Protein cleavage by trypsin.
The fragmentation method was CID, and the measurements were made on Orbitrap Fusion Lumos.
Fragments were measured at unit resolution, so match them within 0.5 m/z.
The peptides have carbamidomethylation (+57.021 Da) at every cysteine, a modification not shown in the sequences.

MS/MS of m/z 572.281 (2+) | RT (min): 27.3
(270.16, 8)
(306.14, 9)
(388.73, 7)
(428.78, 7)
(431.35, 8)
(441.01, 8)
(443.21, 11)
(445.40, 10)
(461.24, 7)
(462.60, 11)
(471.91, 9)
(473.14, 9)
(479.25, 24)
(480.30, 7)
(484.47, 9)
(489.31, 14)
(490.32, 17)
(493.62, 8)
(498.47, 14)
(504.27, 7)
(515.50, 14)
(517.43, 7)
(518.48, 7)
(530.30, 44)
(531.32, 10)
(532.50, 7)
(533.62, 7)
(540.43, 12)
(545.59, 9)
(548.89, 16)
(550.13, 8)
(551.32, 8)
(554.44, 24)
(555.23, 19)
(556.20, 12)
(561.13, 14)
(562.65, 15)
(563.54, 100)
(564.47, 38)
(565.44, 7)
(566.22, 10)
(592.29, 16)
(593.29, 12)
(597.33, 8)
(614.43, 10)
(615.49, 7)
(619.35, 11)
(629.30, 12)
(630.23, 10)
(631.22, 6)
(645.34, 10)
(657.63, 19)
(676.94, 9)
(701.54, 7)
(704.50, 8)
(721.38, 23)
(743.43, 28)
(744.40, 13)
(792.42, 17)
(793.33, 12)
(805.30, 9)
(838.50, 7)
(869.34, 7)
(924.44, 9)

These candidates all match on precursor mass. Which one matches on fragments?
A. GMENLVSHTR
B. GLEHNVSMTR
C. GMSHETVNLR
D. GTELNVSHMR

It's D: GTELNVSHMR. Ion matches (b and y): 1 for A, 2 for B, 1 for C and 11 for D.

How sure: 0.99
Labelled peaks: b3-18 = 270.16, y2 = 306.14, y7^2 = 428.78, y3 = 443.21, y4 = 530.30, y4 13C = 531.32, parent-18^2 = 563.54, b6-17 = 597.33, b6 = 614.43, y5 = 629.30, b7 = 701.54, y6 = 743.43, y6 13C = 744.40